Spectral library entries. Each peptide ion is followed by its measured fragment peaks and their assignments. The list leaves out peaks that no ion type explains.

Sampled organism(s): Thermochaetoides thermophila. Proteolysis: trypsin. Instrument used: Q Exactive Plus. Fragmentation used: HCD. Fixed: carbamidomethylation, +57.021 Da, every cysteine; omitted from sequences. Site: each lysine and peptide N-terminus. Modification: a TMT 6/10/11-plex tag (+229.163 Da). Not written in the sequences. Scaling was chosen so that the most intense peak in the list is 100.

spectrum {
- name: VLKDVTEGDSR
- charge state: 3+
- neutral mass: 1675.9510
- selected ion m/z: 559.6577
(158.092 2) = y1-NH3
(175.118 6) = y1
(230.169 17) = whole tag
(245.123 3) = y2-NH3
(262.150 73) = y2
(301.243 3) = a1
(329.238 4) = b1
(400.292 2) = b3++
(434.198 4) = y4
(442.322 2) = b2
(457.806 16) = b4++
(507.345 4) = b5++
(553.650 4) = precursor-H2O+++
(557.866 3) = b6++
(618.324 2) = y9++
(618.823 2) = y9++ M+1
(622.385 7) = b7++
(650.899 3) = b8++
(674.867 5) = y10++
(699.405 2) = b9-H2O++
(708.409 100) = b9++
(763.357 6) = y7
}
Estimated confidence: almost certain, 99%

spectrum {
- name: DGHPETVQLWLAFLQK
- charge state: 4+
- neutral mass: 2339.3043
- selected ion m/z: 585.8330
(120.080 26) = F immonium
(159.091 31) = W immonium
(230.170 7) = whole tag
(233.164 6) = internal FL-CO
(242.149 3) = internal QL
(244.156 3) = y2-NH3++
(252.670 2) = y2++
(261.159 3) = internal FL
(300.170 3) = internal LW
(309.211 4) = y3++
(376.274 33) = y1
(383.189 5) = b5++
(424.707 5) = b6-H2O++
(433.713 7) = b6++
(474.241 10) = b7-H2O++
(483.247 13) = b7++
(486.324 4) = y2-H2O
(487.306 12) = y2-NH3
(504.333 64) = y2
(538.270 4) = b8-H2O++
(539.276 13) = b3
(547.276 77) = b8++
(594.813 3) = b9-H2O++
(603.818 100) = b9++
(617.417 29) = y3
(696.858 31) = b10++
(753.398 15) = b11++
(764.485 22) = y4
(765.370 3) = b5
(788.919 8) = b12++
(835.521 15) = y5
(948.607 3) = y6
(965.483 6) = b7
(1093.538 4) = b8
(1206.628 5) = b9
}
Estimated confidence: almost certain, 99%

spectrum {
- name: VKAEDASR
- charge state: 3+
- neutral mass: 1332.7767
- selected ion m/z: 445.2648
(112.087 6) = R-NH3 immonium
(158.092 12) = y1-NH3
(175.119 39) = y1
(230.170 32) = whole tag
(245.124 7) = y2-NH3
(301.243 5) = a1
(329.238 6) = b1
(333.187 55) = y3
(343.751 7) = b2++
(439.261 11) = precursor-H2O+++
(448.214 10) = y4
(501.304 100) = b5++
(503.278 19) = y7++
(536.823 24) = b6++
(571.334 7) = b7-H2O++
(577.256 4) = y5
(580.338 22) = b7++
(648.293 8) = y6
(673.366 4) = internal KAED
}
Estimated confidence: almost certain, 99%